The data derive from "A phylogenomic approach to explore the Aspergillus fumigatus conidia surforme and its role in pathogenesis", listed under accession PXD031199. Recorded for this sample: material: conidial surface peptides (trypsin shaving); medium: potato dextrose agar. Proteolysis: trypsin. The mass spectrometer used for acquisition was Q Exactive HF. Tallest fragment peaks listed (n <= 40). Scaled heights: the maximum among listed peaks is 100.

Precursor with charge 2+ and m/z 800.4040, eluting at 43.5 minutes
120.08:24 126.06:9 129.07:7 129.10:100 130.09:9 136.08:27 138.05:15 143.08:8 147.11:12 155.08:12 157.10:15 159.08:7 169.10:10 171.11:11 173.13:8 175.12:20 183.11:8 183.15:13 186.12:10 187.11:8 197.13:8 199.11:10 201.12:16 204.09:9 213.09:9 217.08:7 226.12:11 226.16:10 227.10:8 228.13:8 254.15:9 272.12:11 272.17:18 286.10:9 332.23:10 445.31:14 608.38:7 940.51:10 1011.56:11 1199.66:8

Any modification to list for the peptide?
None.

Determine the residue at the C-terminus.
That is lysine (K).

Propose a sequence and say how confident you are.
GVDSTEAANFYLGKK
Assignment confidence: secure, 99%

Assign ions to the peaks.
120.08 F immonium, 129.10 a2, 130.09 y1-NH3, 136.08 Y immonium, 143.08 internal AA, 147.11 y1, 157.10 b2, 171.11 internal LG, 186.12 internal GK, 272.12 b3, 332.23 y3, 445.31 y4, 608.38 y5, 1011.56 y9